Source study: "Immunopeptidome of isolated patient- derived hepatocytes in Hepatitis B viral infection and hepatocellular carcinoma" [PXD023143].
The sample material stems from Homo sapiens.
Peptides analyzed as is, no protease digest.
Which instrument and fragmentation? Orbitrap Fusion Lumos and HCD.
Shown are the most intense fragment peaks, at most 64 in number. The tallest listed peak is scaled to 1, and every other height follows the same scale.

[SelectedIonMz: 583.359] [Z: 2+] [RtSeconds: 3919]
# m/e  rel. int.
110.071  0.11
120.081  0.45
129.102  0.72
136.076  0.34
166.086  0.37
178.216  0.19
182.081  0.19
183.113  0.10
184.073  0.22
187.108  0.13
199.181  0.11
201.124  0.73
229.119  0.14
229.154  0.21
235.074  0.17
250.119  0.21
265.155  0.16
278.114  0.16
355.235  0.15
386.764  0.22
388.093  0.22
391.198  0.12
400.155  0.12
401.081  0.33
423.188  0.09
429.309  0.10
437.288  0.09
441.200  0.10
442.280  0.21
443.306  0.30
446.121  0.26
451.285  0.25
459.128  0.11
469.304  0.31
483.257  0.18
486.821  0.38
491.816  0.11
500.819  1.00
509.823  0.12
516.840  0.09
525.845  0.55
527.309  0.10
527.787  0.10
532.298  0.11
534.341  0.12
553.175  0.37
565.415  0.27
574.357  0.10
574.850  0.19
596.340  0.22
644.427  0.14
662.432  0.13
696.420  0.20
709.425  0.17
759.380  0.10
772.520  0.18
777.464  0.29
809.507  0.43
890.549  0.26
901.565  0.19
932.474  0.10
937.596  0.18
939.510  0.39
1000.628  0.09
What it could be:
  DLKLRKFVF (99%)
Mods: none
Chemical formula: C57H92N14O12
Backbone bonds with an ion: 6 of 8
Protein match: Tribbles homolog 1 (TRIB1, Q96RU8)
Residues: 205-213
Fragment ions: {"y1": 166.086, "y2": 265.155, "y5": 696.420, "y6": 809.507, "y7": 937.596, "y7^2+": 469.304, "y8^2+": 525.845, "b2": 229.119, "b7": 901.565, "b7^2+": 451.285, "b8": 1000.628, "b8^2+": 500.819, "b7-18^2+": 442.280, "b8-18^2+": 491.816, "a2": 201.124, "parent-18^2+": 574.357, "parent-17^2+": 574.850, "immonium F": 120.081}
Probably co-isolated: NYIDKVRFL [z=2] - b2 278.114, b3 391.198, y4 534.341, y5 662.432, y6 777.464, y7 890.549